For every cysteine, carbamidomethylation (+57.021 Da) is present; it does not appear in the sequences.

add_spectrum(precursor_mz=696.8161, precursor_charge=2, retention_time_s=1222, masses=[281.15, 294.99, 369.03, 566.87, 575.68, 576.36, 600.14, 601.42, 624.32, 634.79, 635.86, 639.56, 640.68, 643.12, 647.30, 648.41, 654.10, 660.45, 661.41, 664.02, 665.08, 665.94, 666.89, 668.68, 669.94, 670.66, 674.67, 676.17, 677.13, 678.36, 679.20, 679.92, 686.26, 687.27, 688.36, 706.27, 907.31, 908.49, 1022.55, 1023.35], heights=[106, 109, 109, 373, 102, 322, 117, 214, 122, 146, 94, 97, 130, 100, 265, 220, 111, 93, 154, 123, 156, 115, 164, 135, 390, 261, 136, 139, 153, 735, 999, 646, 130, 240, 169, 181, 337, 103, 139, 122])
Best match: LEQDGGSTDESVR (confident, 99%)
Calculated mass: 1391.6165 Da | Precursor mass error: +0.8 ppm | Matched intensity: 19%
Fragment annotation: 566.87 [y(11)-H2O²⁺]; 575.68 [y(11)²⁺]; 600.14 [b(6)]; 687.27 [b(7)]; 706.27 [y(6)]; 907.31 [y(9)]; 908.49 [y(9) isotope]; 1022.55 [y(10)]

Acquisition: The protease used was trypsin. Ions fragmented via CID. Fragment tolerance: 0.5 m/z.